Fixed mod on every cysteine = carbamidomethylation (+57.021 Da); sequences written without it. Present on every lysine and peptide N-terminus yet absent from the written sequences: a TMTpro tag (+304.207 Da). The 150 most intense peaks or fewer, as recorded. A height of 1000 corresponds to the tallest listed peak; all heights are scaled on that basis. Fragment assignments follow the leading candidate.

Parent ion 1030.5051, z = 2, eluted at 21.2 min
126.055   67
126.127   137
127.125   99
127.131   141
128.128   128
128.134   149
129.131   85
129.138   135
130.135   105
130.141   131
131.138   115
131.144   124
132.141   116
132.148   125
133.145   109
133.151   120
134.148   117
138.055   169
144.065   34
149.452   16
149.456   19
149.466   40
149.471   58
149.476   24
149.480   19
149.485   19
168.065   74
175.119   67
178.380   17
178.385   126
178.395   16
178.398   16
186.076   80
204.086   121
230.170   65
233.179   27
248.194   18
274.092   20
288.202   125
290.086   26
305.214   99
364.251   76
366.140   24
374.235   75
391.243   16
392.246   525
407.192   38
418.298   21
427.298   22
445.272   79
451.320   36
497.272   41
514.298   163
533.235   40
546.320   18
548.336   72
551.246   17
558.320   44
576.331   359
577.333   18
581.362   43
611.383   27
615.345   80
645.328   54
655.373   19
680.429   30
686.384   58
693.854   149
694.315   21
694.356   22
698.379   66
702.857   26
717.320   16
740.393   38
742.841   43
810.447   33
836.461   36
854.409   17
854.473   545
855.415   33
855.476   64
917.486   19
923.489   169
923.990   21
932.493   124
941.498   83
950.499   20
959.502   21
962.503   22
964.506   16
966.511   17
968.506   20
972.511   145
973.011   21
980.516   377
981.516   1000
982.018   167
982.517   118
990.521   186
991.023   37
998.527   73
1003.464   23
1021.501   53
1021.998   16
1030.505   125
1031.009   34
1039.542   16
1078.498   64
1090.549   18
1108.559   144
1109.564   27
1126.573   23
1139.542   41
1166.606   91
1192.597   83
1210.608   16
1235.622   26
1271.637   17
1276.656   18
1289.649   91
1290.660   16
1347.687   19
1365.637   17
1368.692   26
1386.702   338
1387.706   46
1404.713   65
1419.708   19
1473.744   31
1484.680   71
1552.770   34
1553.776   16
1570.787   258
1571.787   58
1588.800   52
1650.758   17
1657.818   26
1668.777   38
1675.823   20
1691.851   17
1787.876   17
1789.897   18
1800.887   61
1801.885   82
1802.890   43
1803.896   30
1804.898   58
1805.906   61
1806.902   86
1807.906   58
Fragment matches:
mz,ion
126.127,reporter
127.125,reporter
127.131,reporter
128.128,reporter
128.134,reporter
129.131,reporter
129.138,reporter
130.135,reporter
130.141,reporter
131.138,reporter
131.144,reporter
132.141,reporter
132.148,reporter
133.145,reporter
133.151,reporter
134.148,reporter
175.119,y1
288.202,y2
305.214,cleaved tag
364.251,a1
392.246,b1
407.192,int PPPD
497.272,y4-NH3
514.298,y4
548.336,a3
558.320,b3-H2O
576.331,b3
577.333,b3 isotope
615.345,y5
645.328,y13-H3PO4 2+
655.373,b4-H2O
686.384,y6
693.854,y14-H3PO4 2+
694.315,y13 2+
694.356,y14-H3PO4 2+ isotope
740.393,y7-NH3
742.841,y14 2+
836.461,y8-H2O
854.473,y8
855.476,y8 isotope
923.489,y9-H3PO4
964.506,b7-H2O
980.516,y10-H3PO4
981.516,parent-H3PO4 2+
982.018,parent-H3PO4 2+ isotope
982.517,parent-H3PO4 2+ 2nd isotope
1003.464,y9-H2O
1030.505,parent 2+
1031.009,parent 2+ isotope
1039.542,b8
1078.498,y10
1108.559,b9-H3PO4
1109.564,b9-H3PO4 isotope
1192.597,y12-H3PO4
1276.656,b11-H3PO4
1289.649,y13-H3PO4
1290.660,y13-H3PO4 isotope
1347.687,b12-H3PO4
1386.702,y14-H3PO4
1387.706,y14-H3PO4 isotope
1473.744,y15-H3PO4
1484.680,y14
1570.787,y16-H3PO4
1571.787,y16-H3PO4 isotope
1650.758,y16-H2O
1668.777,y16
Candidate peptides:
  SPSPPPDGS(+79.97)PAATPEIR - very high, 99%
Calculated monoisotopic mass: 2058.9948 Da
Explained intensity: 69%
Bonds covered: 11 of 16
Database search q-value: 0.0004
Source protein: Myc box-dependent-interacting protein 1 (Bin1, O08539)
Residues: 296-312
Order not fixed by the main ion series: P2-S3, P5-D7, P10-A11, P14-E15

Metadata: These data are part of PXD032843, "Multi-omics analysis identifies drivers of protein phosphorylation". Sample: Mus musculus. The study asks which genetic factors drive protein phosphorylation across genetically diverse mice. Heart, kidney and liver from one male and one female mouse of each of 58 Collaborative Cross strains were profiled for proteins, phosphopeptides and transcripts. Phosphorylation QTL were mapped and mediation analysis identified kinases and other regulators. Each run is a TMT multiplex of many mice. Sample conditions: strain: Collaborative Cross strains (mixed in multiplex); material: kidney; treatment: fasted 6 hours; extract: Fe-NTA phosphopeptide enrichment; multiplexed samples: male and female mice of 58 Collaborative Cross strains plus pooled reference. Digested with trypsin. The spectra were recorded with HCD fragmentation.